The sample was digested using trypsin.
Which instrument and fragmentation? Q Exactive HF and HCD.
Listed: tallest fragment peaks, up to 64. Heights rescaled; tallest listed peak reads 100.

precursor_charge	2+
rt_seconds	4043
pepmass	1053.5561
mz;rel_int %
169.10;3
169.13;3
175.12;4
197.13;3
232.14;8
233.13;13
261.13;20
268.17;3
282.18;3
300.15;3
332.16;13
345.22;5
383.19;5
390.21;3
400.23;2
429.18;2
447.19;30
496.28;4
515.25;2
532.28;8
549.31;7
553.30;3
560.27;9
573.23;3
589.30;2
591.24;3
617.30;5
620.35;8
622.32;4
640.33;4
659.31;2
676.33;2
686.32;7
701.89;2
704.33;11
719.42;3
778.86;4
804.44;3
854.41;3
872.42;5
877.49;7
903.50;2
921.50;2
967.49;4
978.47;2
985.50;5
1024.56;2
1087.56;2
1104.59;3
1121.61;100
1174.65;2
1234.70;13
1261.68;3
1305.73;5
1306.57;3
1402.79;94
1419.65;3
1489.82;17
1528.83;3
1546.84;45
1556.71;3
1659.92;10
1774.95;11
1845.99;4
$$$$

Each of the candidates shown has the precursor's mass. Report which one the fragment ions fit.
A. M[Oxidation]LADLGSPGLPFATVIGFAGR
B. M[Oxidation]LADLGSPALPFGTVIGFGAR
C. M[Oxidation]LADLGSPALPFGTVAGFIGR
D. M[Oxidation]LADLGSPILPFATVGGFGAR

Answer: C
For the b and y ions, the match counts are 18 for A, 23 for B, 26 for C and 15 for D.

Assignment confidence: near certain
Annotated peaks: 175.12 = y1 | 232.14 = y2 | 345.22 = y3 | 549.31 = y5 | 620.35 = y6 | 719.42 = y7 | 877.49 = y9 | 1024.56 = y10 | 1121.61 = y11 | 1234.70 = y12 | 1305.73 = y13 | 1402.79 = y14 | 701.89 = y14++ | 1489.82 = y15 | 1546.84 = y16 | 1659.92 = y17 | 1774.95 = y18 | 1845.99 = y19 | 261.13 = b2 | 332.16 = b3 | 447.19 = b4 | 560.27 = b5 | 617.30 = b6 | 704.33 = b7 | 872.42 = b9 | 985.50 = b10 | 1104.59 = y11-NH3 | 1528.83 = y16-H2O | 197.13 = b2-CH4SO | 268.17 = b3-CH4SO | 383.19 = b4-CH4SO | 429.18 = b4-H2O | 496.28 = b5-CH4SO | 553.30 = b6-CH4SO | 640.33 = b7-CH4SO | 686.32 = b7-H2O | 854.41 = b9-H2O | 921.50 = b10-CH4SO | 967.49 = b10-H2O | 233.13 = a2 | 532.28 = a5 | 589.30 = a6 | 676.33 = a7 | 169.10 = internal-PA | 282.18 = internal-PAL | 300.15 = internal-LAD